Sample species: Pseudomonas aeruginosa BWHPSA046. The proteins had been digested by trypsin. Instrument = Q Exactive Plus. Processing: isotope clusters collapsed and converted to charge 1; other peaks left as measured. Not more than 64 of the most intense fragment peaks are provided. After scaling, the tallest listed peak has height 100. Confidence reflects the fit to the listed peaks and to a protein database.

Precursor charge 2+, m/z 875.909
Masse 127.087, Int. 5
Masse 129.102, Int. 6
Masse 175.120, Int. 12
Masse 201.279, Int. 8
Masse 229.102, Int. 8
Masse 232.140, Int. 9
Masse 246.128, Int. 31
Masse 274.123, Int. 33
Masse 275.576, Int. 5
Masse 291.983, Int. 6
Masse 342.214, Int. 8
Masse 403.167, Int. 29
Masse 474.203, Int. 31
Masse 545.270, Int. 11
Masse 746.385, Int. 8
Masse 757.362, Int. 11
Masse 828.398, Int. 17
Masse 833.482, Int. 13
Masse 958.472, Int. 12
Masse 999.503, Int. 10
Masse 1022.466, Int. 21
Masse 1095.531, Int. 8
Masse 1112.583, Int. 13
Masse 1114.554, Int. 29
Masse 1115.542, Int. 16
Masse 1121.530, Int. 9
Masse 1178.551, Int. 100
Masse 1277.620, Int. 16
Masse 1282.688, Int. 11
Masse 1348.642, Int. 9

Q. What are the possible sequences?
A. C[Carbamidomethyl]LEAVGVEM[Oxidation]TALNDGR
P(correct): 99%

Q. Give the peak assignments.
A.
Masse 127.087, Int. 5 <unknown>
Masse 129.102, Int. 6 <unknown>
Masse 175.120, Int. 12 <y1>
Masse 201.279, Int. 8 <unknown>
Masse 229.102, Int. 8 <unknown>
Masse 232.140, Int. 9 <y2>
Masse 246.128, Int. 31 <a2>
Masse 274.123, Int. 33 <b2>
Masse 275.576, Int. 5 <unknown>
Masse 291.983, Int. 6 <unknown>
Masse 342.214, Int. 8 <unknown>
Masse 403.167, Int. 29 <b3>
Masse 474.203, Int. 31 <b4>
Masse 545.270, Int. 11 <unknown>
Masse 746.385, Int. 8 <y7>
Masse 757.362, Int. 11 <unknown>
Masse 828.398, Int. 17 <unknown>
Masse 833.482, Int. 13 <unknown>
Masse 958.472, Int. 12 <unknown>
Masse 999.503, Int. 10 <unknown>
Masse 1022.466, Int. 21 <y9>
Masse 1095.531, Int. 8 <unknown>
Masse 1112.583, Int. 13 <unknown>
Masse 1114.554, Int. 29 <y11-CH4SO>
Masse 1115.542, Int. 16 <unknown>
Masse 1121.530, Int. 9 <y10>
Masse 1178.551, Int. 100 <y11>
Masse 1277.620, Int. 16 <y12>
Masse 1282.688, Int. 11 <unknown>
Masse 1348.642, Int. 9 <unknown>

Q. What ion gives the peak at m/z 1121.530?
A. m/z 1121.530, ion y10, the last 10 residues (VEMTALNDGR), charge 1+.

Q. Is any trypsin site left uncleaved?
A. No missed sites.

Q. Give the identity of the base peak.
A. Identity of m/z 1178.551: y11 - the last 11 residues (GVEMTALNDGR), charge 1+.

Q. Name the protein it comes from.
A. Chemotaxis protein (cheV, A0A072ZR33), residues 197 to 212 (other genes whose proteins hold it: 2).